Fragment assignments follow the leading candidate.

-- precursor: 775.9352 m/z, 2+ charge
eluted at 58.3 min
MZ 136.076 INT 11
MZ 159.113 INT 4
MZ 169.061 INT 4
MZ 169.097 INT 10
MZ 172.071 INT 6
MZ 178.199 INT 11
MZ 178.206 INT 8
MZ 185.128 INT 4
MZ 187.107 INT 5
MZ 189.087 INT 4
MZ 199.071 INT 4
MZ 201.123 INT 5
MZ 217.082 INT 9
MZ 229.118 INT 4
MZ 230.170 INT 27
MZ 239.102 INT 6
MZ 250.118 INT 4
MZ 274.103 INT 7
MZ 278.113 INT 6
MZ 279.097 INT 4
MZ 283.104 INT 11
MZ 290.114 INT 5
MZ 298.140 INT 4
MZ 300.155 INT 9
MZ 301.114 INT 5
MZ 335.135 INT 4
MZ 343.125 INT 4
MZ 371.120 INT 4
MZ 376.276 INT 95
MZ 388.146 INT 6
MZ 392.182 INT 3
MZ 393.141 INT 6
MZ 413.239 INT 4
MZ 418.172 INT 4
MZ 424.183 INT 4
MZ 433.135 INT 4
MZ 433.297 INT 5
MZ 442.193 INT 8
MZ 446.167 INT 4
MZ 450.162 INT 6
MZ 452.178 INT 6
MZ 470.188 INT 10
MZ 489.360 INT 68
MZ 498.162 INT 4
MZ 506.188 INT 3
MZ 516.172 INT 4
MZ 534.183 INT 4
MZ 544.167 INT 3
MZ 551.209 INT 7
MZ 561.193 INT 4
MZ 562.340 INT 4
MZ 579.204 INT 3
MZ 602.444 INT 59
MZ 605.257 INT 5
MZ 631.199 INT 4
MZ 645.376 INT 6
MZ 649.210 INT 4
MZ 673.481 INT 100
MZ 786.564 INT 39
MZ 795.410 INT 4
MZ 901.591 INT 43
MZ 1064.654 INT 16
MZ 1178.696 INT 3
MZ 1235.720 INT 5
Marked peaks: 673.48 = y4 | 376.28 = y1 | 489.36 = y2 | 602.44 = y3 | 901.59 = y6 | 786.56 = y5 | 230.17 = cleaved tag | 1064.65 = y7 | 136.08 = Y immonium | 283.10 = internal EGN-H2O | 169.10 = b2-H2O | 470.19 = b5-NH3 | 217.08 = internal SE | 300.16 = internal DIA | 274.10 = internal SEG | 172.07 = internal GN | 278.11 = internal NY | 388.15 = internal SEGN | 393.14 = internal NYD | 450.16 = internal GNYD | 201.12 = internal DI-CO | 187.11 = b2 | 1235.72 = y9 | 301.11 = internal EGN | 159.11 = a2 | 199.07 = internal SE-H2O | 298.14 = b3-H2O | 229.12 = internal DI | 335.14 = internal GNY | 250.12 = internal NY-CO | 279.10 = internal YD | 189.09 = internal SE-CO | 413.24 = internal DIAL | 185.13 = internal IA | 1178.70 = y8 | 392.18 = internal YDI
Peptide call: VSEGNYDIALIK(tmt) - high, 99%
Modified residues: a TMT 6/10/11-plex tag on K12
Chemical formula: C67[13C]4H116N15[15N]O22
Matched intensity: 82%
Backbone bonds with an ion: 10 of 11
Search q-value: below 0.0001
Protein match: Plasma kallikrein (Klkb1, P26262)
Observed mass: 1549.856 Da
Residues the ladder does not order: V1-S2

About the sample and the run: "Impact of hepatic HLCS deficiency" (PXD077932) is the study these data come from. Species sampled: Mus musculus. Digested with trypsin. Fragmentation: HCD; instrument: Orbitrap Fusion Lumos.